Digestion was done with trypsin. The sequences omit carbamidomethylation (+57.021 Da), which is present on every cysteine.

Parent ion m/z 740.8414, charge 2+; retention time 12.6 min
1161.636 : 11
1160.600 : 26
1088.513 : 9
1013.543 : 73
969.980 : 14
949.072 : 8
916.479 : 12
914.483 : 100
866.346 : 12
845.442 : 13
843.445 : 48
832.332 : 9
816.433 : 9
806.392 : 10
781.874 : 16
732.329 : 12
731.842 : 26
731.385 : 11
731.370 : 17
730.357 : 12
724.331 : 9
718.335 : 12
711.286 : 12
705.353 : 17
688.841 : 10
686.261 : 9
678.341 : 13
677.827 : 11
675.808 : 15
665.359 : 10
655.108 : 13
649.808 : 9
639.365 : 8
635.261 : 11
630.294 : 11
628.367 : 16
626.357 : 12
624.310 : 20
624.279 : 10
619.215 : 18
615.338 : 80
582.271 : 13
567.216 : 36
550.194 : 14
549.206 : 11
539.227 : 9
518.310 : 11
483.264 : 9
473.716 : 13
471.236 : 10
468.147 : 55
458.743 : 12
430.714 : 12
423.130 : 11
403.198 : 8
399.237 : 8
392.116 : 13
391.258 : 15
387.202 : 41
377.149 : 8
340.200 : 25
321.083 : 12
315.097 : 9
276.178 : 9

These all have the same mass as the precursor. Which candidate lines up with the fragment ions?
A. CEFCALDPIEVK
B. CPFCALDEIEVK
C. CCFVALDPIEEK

Choice C, CCFVALDPIEEK. Ion matches (b and y): 0 for A, 0 for B and 8 for C.

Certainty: very high, 99%
Fragment annotation: 549.206 -> b4-H2O | 567.216 -> b4 | 615.338 -> y5 | 730.357 -> y6 | 731.842 -> parent-H2O²⁺ | 732.329 -> parent-NH3²⁺ | 843.445 -> y7 | 866.346 -> b7 | 914.483 -> y8 | 1013.543 -> y9 | 1160.600 -> y10